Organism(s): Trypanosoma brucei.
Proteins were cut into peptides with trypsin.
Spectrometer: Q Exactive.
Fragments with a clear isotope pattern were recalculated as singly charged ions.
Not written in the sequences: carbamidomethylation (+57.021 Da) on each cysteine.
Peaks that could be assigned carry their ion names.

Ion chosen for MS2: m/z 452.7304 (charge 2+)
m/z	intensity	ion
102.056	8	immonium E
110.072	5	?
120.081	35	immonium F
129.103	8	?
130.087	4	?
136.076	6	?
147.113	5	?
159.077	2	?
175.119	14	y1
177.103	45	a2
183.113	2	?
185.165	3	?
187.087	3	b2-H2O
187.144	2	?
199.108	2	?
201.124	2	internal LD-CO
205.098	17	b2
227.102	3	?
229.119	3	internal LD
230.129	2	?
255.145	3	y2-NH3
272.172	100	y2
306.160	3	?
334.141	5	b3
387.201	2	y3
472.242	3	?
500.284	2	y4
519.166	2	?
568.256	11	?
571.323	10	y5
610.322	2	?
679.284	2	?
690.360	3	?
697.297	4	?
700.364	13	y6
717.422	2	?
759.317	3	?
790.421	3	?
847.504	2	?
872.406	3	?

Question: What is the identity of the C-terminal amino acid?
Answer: Arginine (R).

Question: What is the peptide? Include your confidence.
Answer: GFEALDPR - 99%

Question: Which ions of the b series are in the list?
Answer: b2 and b3.

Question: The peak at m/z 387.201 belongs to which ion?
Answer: The peak at m/z 387.201 is y3: the last 3 residues (DPR), charge 1+.

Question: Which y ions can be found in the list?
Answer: y1, y2, y3, y4, y5 and y6.

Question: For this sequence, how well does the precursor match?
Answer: Expected m/z 452.7298; deviation +1.3 ppm.